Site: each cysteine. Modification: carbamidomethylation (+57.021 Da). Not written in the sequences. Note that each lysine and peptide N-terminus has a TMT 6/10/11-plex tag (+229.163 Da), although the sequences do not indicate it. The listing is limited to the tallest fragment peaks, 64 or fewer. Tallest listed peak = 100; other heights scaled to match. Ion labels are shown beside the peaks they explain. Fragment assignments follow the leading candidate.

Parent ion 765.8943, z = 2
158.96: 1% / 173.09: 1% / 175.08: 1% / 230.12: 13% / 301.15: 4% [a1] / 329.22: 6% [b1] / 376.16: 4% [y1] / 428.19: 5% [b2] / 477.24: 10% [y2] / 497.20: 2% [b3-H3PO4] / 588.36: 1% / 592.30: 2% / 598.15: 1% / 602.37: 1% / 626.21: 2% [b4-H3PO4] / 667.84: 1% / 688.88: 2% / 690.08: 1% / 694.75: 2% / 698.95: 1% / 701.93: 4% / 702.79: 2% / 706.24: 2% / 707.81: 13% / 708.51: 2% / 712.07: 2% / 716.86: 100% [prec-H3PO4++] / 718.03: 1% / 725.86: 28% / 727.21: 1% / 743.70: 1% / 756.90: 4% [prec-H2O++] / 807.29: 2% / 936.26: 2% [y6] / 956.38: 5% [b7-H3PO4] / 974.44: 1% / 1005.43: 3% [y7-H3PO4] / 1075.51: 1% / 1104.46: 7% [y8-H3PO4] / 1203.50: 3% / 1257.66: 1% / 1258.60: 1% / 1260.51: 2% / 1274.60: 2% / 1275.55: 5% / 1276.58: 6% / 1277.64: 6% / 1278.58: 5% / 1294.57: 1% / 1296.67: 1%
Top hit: VVS(ph)ETNDTK, probability 98%
Calculated monoisotopic mass: 1529.7744 Da | Organism: Homo sapiens

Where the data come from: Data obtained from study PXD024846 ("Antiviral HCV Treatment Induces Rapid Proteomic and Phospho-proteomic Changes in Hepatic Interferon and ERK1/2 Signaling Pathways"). The sample was obtained from Homo sapiens. Experimental condition: material: liver biopsy; clinical group: chronic hepatitis C virus infection; treatment: before and after direct-acting antiviral therapy mixed in TMT plex. The instrument used was Orbitrap Fusion. Fragments were measured at unit resolution, so match them within 0.5 m/z.